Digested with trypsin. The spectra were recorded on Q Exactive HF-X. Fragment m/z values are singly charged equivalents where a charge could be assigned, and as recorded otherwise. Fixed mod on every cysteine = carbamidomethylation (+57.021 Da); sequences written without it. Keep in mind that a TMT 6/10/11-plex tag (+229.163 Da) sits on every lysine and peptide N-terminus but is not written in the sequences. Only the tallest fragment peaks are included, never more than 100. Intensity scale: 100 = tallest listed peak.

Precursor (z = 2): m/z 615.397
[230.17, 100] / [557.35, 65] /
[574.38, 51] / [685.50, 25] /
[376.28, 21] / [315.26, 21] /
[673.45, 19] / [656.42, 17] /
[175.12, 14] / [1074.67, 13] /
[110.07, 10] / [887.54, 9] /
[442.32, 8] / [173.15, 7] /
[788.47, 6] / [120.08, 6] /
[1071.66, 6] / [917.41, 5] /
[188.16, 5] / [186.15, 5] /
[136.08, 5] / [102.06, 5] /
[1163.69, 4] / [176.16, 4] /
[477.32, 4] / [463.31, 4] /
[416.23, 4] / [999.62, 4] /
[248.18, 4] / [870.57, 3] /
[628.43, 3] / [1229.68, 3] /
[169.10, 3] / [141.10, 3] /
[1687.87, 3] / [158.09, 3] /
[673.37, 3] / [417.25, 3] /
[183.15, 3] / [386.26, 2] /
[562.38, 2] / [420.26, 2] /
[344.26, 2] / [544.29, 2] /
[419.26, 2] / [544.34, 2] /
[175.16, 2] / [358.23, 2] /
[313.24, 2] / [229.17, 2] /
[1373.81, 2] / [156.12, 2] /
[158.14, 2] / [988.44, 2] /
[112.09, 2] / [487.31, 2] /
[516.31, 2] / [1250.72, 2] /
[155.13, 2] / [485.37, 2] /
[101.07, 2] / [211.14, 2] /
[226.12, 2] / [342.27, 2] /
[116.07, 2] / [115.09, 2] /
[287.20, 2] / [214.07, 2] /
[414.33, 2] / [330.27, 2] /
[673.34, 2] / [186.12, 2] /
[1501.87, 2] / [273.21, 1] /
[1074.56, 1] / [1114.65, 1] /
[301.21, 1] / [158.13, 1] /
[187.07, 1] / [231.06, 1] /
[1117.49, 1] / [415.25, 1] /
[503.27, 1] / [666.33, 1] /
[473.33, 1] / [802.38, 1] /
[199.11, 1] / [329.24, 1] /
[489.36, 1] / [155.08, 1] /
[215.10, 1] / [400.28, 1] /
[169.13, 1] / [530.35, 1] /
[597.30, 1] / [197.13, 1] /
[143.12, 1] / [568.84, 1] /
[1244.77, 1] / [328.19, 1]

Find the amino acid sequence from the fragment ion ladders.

The precursor has m/z 615.397 and charge 2+, which gives a neutral mass of 1228.779 Da.

y series, C-terminal residue first, counted from water plus a proton (19.018):
y1 376.28: +357.26 = K(+229.16)
y2 477.32: +101.04 = T
y3 574.38: +97.06 = P
y4 673.45: +99.07 = V
y5 788.47: +115.02 = D
y6 887.54: +99.07 = V
MH+ exceeds the last y ion by 342.25, corresponding to L/I with the terminal +229.16

b ions read from the N-terminal end; the starting point is a proton (1.007):
b2 442.32: +441.31 = a gap, perhaps L/I + V, after taking off the terminal +229.16
b3 557.35: +115.03 = D
b4 656.42: +99.07 = V
From the end of the b ladder to the whole peptide (MH+, less water): 555.36 = a gap of unknown composition

With a calculated mass of 1228.780 Da, IVDVPTK is the matched peptide. Note that the steps do not separate L from I.

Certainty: 98%
Interpreted peaks: y1 at 376.28, y2 at 477.32, y3 at 574.38, y4 at 673.45, y5 at 788.47, y6 at 887.54, b2 at 442.32, b3 at 557.35, b4 at 656.42, a1 at 315.26, a2 at 414.33, a4 at 628.43, intact tag at 230.17